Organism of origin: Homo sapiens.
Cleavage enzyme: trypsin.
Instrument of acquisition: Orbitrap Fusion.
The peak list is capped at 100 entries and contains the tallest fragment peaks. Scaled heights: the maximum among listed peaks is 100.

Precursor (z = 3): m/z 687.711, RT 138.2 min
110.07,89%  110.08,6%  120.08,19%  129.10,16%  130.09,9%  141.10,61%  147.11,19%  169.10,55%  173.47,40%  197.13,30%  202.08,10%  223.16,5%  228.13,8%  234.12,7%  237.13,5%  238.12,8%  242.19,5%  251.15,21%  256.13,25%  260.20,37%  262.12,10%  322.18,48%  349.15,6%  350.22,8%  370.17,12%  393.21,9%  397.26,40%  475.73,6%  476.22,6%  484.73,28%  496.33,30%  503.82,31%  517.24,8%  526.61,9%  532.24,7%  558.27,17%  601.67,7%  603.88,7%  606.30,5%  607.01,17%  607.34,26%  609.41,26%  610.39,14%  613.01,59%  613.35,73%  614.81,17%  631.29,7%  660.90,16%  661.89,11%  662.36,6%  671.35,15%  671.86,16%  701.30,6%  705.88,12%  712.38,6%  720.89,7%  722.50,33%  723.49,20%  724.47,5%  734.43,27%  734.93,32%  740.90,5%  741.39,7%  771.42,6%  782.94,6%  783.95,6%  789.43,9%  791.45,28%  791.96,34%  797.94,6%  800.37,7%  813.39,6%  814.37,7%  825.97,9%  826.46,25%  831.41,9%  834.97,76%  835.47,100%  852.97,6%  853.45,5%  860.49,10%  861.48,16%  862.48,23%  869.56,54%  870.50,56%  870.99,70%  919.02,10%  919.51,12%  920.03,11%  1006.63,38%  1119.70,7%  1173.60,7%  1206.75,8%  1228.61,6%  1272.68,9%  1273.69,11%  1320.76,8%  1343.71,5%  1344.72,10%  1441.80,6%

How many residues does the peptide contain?
Length: 18 residues.

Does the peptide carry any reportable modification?
Yes (cyclisation to pyroglutamate on the N-terminus).

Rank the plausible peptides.
[-17.0265]-QLPASNFNSLHFLIVHLK
How sure: 0.99

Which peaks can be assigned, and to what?
ion	m/z
imm(H)	110.07
imm(F)	120.08
y1-H2O	129.10
y1-NH3	130.09
internal PA-CO	141.10
y1	147.11
internal PA	169.10
a2	197.13
internal SN	202.08
internal LH-CO	223.16
internal VH	237.13
internal PAS-H2O	238.12
y2-H2O	242.19
internal LH	251.15
internal PAS	256.13
y2	260.20
internal NF	262.12
b3	322.18
internal SNF	349.15
internal IVH	350.22
internal PASN	370.17
b4	393.21
y3	397.26
y4	496.33
y8 2+	503.82
internal PASNF	517.24
y10 2+	603.88
y5	609.41
y16 3+	613.01
y16 3+ isotope	613.35
internal PASNFN	631.29
y11 2+	660.90
y6	722.50
y12 2+	734.43
y12 2+ isotope	734.93
y13-NH3 2+	782.94
y13 2+	791.45
y13 2+ isotope	791.96
y14-H2O 2+	825.97
y14-NH3 2+	826.46
y14 2+	834.97
y14 2+ isotope	835.47
y15-H2O 2+	861.48
y7	869.56
y15 2+	870.50
y16 2+	919.02
y8	1006.63
y9	1119.70
y10	1206.75